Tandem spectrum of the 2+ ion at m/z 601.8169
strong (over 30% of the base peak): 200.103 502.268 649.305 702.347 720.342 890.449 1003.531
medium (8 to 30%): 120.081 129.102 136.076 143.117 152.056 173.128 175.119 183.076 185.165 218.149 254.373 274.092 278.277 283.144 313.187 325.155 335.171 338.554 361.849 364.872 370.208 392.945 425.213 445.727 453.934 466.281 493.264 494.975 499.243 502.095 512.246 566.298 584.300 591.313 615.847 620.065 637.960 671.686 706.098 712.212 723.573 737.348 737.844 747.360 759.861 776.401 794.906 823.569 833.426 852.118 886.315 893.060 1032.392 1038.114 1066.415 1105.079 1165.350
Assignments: y1+ +R 175.119; y3+ +YS 425.213; y4+ +S 512.246; y5+ +H 649.305; y5++ 325.155; y6+ +A 720.342; y7+ +L 833.426; y8+ +G 890.449; y8++ 445.727; y9+ +L 1003.531; y9++ 502.268; y10++ +Q 566.298; b2+ +AQ 200.103; b3+ +L 313.187; b4+ +G 370.208; y9-H2O++ 493.264; b2-NH3+ 183.076; immonium Y 136.076
Assignment: AQLGLAHSYSR (confidence 99%)
Error: -0.9 ppm
Intensity explained: 54%
Backbone bonds with an ion: 9 of 10
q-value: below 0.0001
From protein: Nucleolar protein 56 (CHLRE_12g525200v5, A0A2K3D4E7)
Position in protein: 146-156
Taxon: Chlamydomonas reinhardtii
Observed mass: 1201.619 Da
Residues whose order the peaks leave open: Y9-S10

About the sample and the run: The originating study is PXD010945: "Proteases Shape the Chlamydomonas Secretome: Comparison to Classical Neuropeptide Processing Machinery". Taxon: Chlamydomonas reinhardtii. The sample: material: soluble secretome of mating gametes; extract: SDS-PAGE gel slice, tryptic digest. The protease here was trypsin. MS instrument: Orbitrap Fusion.